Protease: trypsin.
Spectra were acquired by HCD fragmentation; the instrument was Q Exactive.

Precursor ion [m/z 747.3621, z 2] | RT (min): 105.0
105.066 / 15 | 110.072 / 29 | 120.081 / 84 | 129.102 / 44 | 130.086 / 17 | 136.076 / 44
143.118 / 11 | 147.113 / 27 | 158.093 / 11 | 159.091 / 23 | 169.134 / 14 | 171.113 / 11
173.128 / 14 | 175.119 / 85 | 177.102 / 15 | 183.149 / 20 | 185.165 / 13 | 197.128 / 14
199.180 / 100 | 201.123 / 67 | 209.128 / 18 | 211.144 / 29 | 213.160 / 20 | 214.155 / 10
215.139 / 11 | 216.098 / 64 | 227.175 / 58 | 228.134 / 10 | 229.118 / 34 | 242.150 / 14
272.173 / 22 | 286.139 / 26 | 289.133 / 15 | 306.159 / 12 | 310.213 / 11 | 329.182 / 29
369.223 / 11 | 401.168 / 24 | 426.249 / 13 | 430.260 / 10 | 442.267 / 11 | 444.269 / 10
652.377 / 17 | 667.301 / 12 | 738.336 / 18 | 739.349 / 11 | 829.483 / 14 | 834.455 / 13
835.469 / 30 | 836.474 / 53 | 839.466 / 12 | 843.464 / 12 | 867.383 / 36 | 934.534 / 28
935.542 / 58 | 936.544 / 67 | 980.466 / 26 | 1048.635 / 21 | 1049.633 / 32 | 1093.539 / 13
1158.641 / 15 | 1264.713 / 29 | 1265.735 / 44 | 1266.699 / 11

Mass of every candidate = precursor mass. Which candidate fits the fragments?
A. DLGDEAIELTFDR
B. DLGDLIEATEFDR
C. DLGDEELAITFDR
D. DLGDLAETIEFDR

B

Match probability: 99%
Peak labels:
- y1, 175.119
- y5, 667.301
- y6, 738.336
- y7, 867.383
- y8, 980.466
- y9, 1093.539
- b2, 229.118
- b3, 286.139
- b4, 401.168
- y1-17, 158.093
- a2, 201.123
- Imm-F, 120.081